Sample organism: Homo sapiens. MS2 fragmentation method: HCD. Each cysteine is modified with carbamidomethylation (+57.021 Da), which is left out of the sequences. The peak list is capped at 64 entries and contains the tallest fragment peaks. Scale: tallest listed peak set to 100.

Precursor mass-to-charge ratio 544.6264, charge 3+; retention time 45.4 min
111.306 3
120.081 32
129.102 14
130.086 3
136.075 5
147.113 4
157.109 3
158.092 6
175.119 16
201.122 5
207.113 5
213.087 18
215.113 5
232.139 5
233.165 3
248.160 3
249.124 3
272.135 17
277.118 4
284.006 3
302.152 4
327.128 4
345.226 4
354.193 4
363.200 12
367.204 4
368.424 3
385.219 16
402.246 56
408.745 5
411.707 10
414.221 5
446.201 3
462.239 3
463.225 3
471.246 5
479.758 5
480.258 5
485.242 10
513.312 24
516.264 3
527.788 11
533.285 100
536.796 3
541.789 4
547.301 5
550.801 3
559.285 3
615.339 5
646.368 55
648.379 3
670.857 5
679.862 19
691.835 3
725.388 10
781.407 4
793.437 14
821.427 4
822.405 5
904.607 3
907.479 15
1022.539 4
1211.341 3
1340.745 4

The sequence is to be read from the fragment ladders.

Charge 3+ and m/z 544.6264 put the neutral mass of the precursor at 1630.857 Da.

Here is the y series, read from the C-terminus and starting from water plus a proton (19.018):
y1 175.119: +156.101 = R
y2 232.139: +57.020 = G
y3 345.226: +113.087 = L/I
y4 402.246: +57.020 = G
y5 533.285: +131.039 = M
y6 646.368: +113.083 = L/I
y7 793.437: +147.069 = F
y8 907.479: +114.042 = N
What is left from the last y ion to MH+: 724.39 = residues not identified by this step

b ladder (N-terminus first), start = proton (1.007):
b2 272.135: +271.128 = a gap that fits D + R (order open)
b3 385.219: +113.084 = L/I
b4 513.312: +128.093 = K
b6 725.388: +212.076 = a gap that fits D + P (order open)

What the steps support is [271.128]LK[212.076]NFLMGLGR; they leave the rest open. Leu and Ile weigh the same, so both are written L.

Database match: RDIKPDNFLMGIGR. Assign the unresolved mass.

RD weighs 271.128, for the gap of 271.128.
PD weighs 212.080, for the gap of 212.076.
Whole peptide: calculated 1630.861 Da, measured 1630.857.

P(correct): 99%
What each peak is: 175.119: y1, 232.139: y2, 345.226: y3, 402.246: y4, 533.285: y5, 646.368: y6, 793.437: y7, 907.479: y8, 272.135: b2, 385.219: b3, 513.312: b4, 725.388: b6, 363.200: b6(2+), 157.109: y1-18, 158.092: y1-17, 215.113: y2-17, 367.204: b3-18, 354.193: b6-18(2+), 821.427: b7-18, 822.405: b7-17, 411.707: b7-17(2+), 485.242: b8-17(2+), 541.789: b9-17(2+), 213.087: int. PD, 302.152: int. LMG, 327.128: int. PDN, 120.081: F immonium